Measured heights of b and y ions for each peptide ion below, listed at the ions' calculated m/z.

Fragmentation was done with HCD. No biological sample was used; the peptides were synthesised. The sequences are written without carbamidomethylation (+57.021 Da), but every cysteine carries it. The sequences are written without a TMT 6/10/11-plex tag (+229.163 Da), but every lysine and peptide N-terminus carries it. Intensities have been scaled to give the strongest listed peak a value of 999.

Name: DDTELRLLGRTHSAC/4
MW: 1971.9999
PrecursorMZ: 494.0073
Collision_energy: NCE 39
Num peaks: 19
179.05 999 y1
250.09 110 y2
345.20 110 b1
460.22 360 b2
466.93 90 b10³⁺
480.25 100 b6²⁺
500.62 50 b11³⁺
536.80 20 b7²⁺
546.30 310 b12³⁺
561.27 90 b3
575.31 270 b13³⁺
593.34 50 b8²⁺
598.99 90 b14³⁺
621.85 20 b9²⁺
690.31 290 b4
699.90 10 b10²⁺
750.42 30 b11²⁺
757.40 10 y13²⁺
803.40 20 b5

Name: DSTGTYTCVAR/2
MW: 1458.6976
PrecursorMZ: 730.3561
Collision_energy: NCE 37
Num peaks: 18
175.12 799 y1
246.16 80 y2
345.20 470 b1
432.23 170 b2
505.26 100 y4
533.28 140 b3
590.30 150 b4
606.30 80 y5
691.35 440 b5
769.37 70 y6
854.41 300 b6
870.41 60 y7
927.44 240 y8
955.46 250 b7
1028.48 180 y9
1115.52 999 y10
1214.56 130 b9
1285.59 210 b10

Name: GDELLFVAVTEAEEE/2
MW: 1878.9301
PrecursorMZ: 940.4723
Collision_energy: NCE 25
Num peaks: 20
148.06 143 y1
277.10 270 y2
402.22 32 b2
406.15 206 y3
477.18 222 y4
531.26 48 b3
606.23 127 y5
644.35 159 b4
707.27 476 y6
757.43 460 b5
806.34 111 y7
877.38 127 y8
904.50 508 b6
976.45 79 y9
1003.57 984 b7
1074.60 825 b8
1173.67 999 b9
1274.72 190 b10
1403.76 127 b11
1603.84 63 b13

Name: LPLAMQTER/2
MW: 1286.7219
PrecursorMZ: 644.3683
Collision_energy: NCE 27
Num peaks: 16
175.12 200 y1
304.16 20 y2
343.25 689 b1
405.21 10 y3
473.24 60 y8²⁺
533.27 10 y4
553.39 30 b3
624.43 70 b4
664.31 20 y5
735.35 30 y6
755.47 50 b5
848.43 20 y7
883.53 50 b6
945.48 999 y8
984.57 30 b7
1113.62 110 b8

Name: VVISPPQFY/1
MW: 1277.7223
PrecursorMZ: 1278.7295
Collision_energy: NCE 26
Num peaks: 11
329.24 60 b1
428.31 160 b2
541.39 380 b3
554.26 50 y4
628.42 719 b4
651.31 999 y5
725.48 40 b5
738.35 120 y6
851.43 20 y7
950.59 100 b7
1097.66 170 b8

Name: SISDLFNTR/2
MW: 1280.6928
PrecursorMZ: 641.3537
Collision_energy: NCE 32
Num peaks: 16
175.12 183 y1
276.17 59 y2
317.20 157 b1
390.21 26 y3
430.29 98 b2
517.32 46 b3
537.28 33 y4
632.35 999 b4
650.36 653 y5
745.43 196 b5
765.39 26 y6
852.42 78 y7
892.50 124 b6
965.51 72 y8
1006.54 78 b7
1107.59 52 b8